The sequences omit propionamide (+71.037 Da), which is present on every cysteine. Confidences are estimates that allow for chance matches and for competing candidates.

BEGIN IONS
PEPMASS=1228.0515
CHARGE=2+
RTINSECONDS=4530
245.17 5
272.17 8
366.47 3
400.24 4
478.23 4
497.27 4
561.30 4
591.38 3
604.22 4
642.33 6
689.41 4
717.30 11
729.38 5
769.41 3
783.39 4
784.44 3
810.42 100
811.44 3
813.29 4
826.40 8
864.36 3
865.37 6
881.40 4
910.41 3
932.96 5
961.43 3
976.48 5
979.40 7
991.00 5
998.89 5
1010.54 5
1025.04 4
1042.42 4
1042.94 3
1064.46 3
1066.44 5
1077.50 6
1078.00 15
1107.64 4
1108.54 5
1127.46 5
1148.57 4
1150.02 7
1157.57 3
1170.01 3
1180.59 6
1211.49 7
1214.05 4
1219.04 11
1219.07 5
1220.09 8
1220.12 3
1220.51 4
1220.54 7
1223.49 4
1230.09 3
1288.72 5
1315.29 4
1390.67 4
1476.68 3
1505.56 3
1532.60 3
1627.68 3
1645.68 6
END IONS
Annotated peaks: 272.17 (y2 +PR); 400.24 (y3 +Q); 642.33 (y5 +NQ); 810.42 (y7 +PA); 1010.54 (y9 +SL); 1077.50 (y18^2+); 604.22 (b4); 717.30 (b5 +L); 864.36 (b6 +F); 979.40 (b7 +D); 1066.44 (b8 +S); 1532.60 (b12); 1645.68 (b13 +L); 1211.49 (b9-H2O); 1627.68 (b13-H2O); 1219.04 (p-H2O^2+); 1078.00 (y18^2+ M+1)
Peptide candidates:
  WDCQLFDSYSESLPANQQPR (very strong)
Mods: only the fixed ones; Chemical formula: C107H155N29O36S; Calculated mass: 2454.0910 Da; Mass error: -1.0 ppm; Intensity explained: 51%; Cleavages seen: 12 of 19; Source protein: RalBP1-associated Eps domain-containing protein 2 (REPS2, Q8NFH8); Residues: 378-397; Protein's organism: Homo sapiens; Precursor neutral mass: 2454.088 Da

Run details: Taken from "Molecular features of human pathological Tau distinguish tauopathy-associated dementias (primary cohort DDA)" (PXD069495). Organism(s): Homo sapiens. Recorded for this sample: material: cerebral cortex; clinical group: chronic traumatic encephalopathy; extract: sarkosyl-insoluble fraction. The digesting enzyme was trypsin. For these measurements the instrument was timsTOF Pro.